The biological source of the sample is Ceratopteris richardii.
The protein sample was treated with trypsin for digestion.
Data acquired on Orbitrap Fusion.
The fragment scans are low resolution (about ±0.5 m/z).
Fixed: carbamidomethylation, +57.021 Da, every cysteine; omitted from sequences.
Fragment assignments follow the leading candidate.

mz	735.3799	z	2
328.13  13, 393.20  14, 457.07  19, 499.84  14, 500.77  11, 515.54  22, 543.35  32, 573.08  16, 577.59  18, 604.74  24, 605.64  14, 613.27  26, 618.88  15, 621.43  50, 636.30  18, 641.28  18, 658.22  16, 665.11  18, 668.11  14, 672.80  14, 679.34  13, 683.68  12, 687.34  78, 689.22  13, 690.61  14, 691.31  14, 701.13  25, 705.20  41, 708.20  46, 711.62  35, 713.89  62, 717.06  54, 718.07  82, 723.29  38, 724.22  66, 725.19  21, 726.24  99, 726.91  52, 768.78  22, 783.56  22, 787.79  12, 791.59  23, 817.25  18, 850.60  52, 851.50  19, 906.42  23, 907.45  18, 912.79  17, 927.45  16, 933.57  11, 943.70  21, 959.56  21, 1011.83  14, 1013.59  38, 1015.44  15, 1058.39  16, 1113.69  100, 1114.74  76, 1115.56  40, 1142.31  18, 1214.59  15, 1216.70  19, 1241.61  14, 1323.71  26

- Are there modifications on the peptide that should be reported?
  No modification to report.

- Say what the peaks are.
  y5 543.35; y7 687.34; y8 850.60; y9 1013.59; y11 1241.61; y11++ 621.43; b3 328.13; b8 927.45; b12 1323.71; precursor-H2O++ 726.24; y8 isotope 851.50

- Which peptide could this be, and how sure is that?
    VEVEYYGSPVSLK (99%)

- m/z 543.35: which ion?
  The identity of the m/z 543.35 peak is y5: the last 5 residues (PVSLK), charge 1+.

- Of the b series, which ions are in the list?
  b3, b8 and b12.

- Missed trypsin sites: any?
  No, none.

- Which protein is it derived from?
  Ribosome-recycling factor, chloroplastic (KP509_25G011000, A0A8T2RQG5), residues 123 to 135.